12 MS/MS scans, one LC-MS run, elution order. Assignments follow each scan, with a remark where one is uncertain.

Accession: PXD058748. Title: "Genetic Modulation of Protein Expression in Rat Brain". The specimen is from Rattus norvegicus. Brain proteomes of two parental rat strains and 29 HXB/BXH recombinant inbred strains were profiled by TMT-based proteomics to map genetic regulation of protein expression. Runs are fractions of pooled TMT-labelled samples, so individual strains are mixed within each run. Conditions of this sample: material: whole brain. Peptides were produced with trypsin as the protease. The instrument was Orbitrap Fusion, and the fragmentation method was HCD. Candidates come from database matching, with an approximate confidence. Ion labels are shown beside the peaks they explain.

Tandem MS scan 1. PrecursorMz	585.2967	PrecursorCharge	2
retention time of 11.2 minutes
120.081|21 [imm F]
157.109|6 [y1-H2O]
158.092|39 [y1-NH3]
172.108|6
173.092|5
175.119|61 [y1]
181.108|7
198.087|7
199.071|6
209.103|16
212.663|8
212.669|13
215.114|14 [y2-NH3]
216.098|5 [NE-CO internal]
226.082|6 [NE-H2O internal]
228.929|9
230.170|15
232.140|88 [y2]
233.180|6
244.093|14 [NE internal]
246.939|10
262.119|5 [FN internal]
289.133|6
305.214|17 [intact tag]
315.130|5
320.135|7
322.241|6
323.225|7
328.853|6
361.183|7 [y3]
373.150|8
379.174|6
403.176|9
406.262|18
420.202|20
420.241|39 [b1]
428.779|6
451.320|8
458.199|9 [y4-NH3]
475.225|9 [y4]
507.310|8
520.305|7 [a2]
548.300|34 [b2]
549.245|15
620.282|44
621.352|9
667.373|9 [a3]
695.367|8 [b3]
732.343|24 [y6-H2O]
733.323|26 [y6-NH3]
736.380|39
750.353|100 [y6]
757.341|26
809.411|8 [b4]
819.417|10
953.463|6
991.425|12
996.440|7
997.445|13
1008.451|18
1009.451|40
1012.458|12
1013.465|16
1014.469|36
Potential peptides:
* (+304.21)-DQFNEGR (confidence 90%)
Modified residues: a TMTpro tag on the N-terminus
Calculated mass: 1168.5797 Da
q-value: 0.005
Further peaks fit a co-eluting peptide: (+304.21)-TTNDM(+15.99)IHAENMR, 3+, precursor 584.95. Ions: 420.202 is y3, 507.310 is b2, 549.245 is y4, 620.282 is y5, 621.352 is b3, 736.380 is b4, 757.341 is y6

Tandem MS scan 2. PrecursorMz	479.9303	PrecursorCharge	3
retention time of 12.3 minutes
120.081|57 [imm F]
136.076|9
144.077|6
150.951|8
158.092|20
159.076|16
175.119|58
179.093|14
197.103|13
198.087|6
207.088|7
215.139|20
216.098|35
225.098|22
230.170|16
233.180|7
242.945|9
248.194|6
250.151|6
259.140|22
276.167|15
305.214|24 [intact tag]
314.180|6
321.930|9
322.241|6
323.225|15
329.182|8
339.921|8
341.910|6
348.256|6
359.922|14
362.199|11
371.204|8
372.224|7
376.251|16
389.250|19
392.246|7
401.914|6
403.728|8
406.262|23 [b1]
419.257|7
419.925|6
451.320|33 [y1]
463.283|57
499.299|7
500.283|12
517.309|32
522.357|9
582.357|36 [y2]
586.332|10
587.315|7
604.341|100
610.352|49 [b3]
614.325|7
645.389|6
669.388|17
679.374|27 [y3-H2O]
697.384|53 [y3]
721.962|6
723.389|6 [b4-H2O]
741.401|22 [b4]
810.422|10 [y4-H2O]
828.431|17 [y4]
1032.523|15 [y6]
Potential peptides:
* (+304.21)-TFGMDMK(+304.21) (confidence 55%)
* (+304.21)-TGFMDMK(+304.21) (confidence 10%)

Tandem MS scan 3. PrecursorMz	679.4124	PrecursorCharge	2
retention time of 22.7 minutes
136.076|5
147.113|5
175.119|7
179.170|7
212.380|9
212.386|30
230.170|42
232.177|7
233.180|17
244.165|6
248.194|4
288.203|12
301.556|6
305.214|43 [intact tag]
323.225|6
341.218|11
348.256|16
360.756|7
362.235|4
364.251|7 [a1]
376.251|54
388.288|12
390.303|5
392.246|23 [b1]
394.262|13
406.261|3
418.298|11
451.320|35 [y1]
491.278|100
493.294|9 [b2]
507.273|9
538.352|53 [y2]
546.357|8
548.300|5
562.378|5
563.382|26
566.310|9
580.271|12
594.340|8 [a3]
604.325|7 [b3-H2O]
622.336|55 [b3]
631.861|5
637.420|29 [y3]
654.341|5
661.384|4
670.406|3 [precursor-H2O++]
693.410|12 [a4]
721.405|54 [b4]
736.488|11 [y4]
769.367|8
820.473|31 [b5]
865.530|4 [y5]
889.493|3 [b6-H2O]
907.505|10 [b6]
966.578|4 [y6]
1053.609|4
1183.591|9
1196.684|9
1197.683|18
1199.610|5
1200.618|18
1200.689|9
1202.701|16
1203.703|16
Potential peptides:
* (+304.21)-STEVVSK(+304.21) (confidence 90%)
Modified residues: a TMTpro tag on the N-terminus and a TMTpro tag on K7
Calculated mass: 1356.8110 Da
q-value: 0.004

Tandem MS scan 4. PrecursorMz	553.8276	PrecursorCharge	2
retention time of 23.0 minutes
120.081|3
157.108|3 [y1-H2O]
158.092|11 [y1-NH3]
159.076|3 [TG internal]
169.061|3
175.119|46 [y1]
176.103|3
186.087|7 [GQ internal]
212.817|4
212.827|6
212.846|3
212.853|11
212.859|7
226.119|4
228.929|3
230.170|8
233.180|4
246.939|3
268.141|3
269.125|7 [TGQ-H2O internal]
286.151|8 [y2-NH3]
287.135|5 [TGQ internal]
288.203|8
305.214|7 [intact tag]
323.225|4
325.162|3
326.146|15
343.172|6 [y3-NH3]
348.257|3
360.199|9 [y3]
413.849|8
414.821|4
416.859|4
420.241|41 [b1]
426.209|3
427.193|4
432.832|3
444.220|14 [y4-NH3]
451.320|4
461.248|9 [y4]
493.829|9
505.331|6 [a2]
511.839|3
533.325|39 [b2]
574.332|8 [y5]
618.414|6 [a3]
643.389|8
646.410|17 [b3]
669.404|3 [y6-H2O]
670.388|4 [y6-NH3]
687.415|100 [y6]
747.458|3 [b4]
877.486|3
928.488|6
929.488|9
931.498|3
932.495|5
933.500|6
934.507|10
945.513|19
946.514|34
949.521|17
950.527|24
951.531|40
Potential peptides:
* (+304.21)-DLITGQR (confidence 75%)

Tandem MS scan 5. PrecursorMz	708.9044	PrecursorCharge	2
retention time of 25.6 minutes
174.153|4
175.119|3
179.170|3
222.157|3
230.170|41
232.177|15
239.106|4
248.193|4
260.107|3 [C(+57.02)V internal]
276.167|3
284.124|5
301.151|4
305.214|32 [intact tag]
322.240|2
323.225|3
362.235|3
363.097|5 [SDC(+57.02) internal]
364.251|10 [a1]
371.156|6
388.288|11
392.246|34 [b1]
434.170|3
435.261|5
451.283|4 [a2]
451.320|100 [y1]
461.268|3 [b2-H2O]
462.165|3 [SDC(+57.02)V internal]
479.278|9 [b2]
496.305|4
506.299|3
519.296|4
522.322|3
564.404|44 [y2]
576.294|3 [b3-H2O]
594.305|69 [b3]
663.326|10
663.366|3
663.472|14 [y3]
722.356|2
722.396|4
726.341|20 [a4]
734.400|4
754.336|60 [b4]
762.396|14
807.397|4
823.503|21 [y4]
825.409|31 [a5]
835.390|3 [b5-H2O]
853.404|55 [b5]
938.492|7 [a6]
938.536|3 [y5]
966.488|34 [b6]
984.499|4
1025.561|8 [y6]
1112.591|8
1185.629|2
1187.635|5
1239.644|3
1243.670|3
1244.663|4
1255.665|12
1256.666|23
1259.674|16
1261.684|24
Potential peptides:
* (+304.21)-SSDC(+57.02)VIK(+304.21) (confidence 90%)
Modified residues: a TMTpro tag on the N-terminus, carbamidomethylation on C4 and a TMTpro tag on K7
Calculated mass: 1415.7939 Da
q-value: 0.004

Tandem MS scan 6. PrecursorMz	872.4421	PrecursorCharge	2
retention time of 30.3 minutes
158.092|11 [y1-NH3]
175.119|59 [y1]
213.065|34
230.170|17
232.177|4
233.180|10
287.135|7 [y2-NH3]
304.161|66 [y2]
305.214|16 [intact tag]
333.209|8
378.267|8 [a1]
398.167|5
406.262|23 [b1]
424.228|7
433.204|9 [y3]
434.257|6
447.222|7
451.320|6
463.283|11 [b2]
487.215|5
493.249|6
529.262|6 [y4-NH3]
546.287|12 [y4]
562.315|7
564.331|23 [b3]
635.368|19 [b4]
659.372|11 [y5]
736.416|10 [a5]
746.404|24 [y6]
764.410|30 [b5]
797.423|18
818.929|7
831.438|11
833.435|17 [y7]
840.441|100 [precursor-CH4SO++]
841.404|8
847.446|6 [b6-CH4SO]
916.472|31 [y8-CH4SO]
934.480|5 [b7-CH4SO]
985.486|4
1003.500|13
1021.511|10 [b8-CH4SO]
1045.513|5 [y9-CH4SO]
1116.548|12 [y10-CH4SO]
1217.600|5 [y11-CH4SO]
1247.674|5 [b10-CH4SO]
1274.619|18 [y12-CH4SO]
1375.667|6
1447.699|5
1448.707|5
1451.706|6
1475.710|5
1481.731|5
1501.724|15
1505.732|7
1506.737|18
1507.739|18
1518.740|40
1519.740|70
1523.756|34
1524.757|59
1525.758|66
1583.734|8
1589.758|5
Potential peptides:
* (+304.21)-TGTAEM(+15.99)SSILEER (confidence 99%)
Modified residues: a TMTpro tag on the N-terminus and oxidation on M6
Calculated mass: 1742.8681 Da
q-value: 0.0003

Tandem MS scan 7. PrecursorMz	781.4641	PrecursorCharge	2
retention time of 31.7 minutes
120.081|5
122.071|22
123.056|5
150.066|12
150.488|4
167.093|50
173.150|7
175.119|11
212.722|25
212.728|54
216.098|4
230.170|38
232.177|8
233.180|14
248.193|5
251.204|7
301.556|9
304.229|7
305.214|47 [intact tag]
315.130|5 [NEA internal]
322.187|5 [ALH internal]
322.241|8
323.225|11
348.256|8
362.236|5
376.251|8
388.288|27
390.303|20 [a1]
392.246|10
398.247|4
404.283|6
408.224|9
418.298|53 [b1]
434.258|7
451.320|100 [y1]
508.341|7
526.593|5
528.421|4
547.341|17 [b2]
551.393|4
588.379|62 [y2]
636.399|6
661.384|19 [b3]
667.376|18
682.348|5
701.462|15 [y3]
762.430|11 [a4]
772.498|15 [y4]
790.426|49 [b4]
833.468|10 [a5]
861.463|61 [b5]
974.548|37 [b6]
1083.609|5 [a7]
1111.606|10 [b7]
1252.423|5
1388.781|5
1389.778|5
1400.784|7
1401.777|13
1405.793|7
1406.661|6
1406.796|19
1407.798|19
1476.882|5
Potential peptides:
* (+304.21)-LENEALHK(+304.21) (confidence 99%)
Modified residues: a TMTpro tag on the N-terminus and a TMTpro tag on K8
Calculated mass: 1560.9121 Da
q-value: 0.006

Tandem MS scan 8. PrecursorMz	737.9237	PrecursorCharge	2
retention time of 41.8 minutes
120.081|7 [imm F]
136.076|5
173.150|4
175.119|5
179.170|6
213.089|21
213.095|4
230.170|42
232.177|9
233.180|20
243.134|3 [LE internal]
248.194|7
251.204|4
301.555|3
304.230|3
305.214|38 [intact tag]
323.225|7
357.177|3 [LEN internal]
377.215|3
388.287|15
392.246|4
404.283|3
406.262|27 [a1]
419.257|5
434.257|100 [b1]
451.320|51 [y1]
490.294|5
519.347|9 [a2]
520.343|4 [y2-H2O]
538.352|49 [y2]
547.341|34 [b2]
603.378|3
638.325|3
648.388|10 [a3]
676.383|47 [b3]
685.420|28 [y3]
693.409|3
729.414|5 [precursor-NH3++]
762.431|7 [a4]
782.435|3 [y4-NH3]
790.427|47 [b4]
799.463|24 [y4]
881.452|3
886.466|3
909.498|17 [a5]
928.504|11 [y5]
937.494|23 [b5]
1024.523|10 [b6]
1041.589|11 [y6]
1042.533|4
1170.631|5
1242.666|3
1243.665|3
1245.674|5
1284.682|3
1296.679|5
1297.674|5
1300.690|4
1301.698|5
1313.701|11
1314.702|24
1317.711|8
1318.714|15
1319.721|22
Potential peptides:
* (+304.21)-ELENFSK(+304.21) (confidence 90%)
Modified residues: a TMTpro tag on the N-terminus and a TMTpro tag on K7
Calculated mass: 1473.8324 Da
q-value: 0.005

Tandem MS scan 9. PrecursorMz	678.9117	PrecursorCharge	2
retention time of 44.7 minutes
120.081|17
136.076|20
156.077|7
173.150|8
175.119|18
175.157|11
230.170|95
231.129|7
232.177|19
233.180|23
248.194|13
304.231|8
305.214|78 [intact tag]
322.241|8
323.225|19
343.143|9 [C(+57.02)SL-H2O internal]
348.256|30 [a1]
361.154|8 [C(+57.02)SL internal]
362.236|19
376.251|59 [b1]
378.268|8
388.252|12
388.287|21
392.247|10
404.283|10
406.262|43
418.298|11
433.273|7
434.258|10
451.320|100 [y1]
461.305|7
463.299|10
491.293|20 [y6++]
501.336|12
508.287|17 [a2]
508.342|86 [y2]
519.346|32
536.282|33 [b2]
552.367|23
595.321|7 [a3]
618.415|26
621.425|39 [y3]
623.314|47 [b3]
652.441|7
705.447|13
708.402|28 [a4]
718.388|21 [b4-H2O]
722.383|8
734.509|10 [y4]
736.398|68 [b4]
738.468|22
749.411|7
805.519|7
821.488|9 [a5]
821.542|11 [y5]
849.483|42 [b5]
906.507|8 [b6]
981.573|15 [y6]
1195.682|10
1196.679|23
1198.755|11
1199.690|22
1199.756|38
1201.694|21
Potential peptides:
* (+304.21)-AC(+57.02)SLLGK(+304.21) (confidence 45%)
* (+304.21)-AC(+57.02)SILGK(+304.21) (confidence 45%)

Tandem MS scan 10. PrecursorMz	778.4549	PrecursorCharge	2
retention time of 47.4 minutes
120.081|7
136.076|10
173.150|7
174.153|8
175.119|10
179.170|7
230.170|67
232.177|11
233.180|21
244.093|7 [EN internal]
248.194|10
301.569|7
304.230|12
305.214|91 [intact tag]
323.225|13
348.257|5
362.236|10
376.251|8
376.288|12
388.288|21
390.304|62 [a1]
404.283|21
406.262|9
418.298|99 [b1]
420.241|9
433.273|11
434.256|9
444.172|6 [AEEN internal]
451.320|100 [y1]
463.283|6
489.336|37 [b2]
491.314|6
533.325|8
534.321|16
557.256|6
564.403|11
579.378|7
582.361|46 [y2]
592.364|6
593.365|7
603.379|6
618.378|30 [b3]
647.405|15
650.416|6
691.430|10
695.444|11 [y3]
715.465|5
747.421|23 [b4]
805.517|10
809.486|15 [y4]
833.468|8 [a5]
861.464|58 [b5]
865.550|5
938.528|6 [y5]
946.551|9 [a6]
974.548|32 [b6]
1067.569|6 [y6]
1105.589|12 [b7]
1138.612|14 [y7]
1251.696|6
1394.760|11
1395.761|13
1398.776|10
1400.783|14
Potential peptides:
* (+304.21)-IAEENIMK(+304.21) (confidence 95%)
Modified residues: a TMTpro tag on the N-terminus and a TMTpro tag on K8
Calculated mass: 1554.8937 Da
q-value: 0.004

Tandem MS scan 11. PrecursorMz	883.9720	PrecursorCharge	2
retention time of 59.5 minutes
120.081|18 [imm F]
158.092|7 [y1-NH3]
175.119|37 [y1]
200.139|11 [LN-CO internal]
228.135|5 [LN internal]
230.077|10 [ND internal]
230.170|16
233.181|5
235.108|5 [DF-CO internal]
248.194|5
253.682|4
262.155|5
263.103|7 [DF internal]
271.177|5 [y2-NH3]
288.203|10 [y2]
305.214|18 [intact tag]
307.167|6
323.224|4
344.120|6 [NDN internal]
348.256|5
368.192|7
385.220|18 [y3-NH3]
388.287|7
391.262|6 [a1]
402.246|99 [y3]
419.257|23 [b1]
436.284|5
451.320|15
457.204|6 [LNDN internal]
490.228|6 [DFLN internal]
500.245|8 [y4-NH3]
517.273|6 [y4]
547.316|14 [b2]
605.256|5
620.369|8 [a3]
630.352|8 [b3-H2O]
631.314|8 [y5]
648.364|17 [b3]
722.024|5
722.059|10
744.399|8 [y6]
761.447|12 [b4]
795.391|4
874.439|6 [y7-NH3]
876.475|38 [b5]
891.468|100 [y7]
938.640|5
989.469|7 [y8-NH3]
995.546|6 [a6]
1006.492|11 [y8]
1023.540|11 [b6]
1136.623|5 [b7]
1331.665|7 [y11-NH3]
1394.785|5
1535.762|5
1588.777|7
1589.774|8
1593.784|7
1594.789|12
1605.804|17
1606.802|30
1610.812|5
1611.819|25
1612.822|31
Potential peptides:
* (+304.21)-NQTIDFLNDNIR (confidence 99%)
Modified residues: a TMTpro tag on the N-terminus
Calculated mass: 1765.9284 Da
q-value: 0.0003

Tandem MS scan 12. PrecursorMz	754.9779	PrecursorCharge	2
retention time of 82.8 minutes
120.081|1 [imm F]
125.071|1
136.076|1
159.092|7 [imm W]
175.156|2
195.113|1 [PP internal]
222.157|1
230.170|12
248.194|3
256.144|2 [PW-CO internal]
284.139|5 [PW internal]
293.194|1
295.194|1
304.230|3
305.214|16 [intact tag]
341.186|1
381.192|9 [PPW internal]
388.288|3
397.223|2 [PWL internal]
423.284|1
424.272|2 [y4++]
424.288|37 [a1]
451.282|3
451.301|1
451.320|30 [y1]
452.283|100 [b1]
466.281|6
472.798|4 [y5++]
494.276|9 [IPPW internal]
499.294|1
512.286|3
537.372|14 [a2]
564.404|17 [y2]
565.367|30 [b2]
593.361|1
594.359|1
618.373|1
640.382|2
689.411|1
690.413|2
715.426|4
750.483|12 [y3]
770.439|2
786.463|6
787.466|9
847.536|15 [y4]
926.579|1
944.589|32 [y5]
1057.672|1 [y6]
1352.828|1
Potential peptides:
* (+304.21)-FIPPWLK(+304.21) (confidence 90%)
Modified residues: a TMTpro tag on the N-terminus and a TMTpro tag on K7
Calculated mass: 1507.9412 Da
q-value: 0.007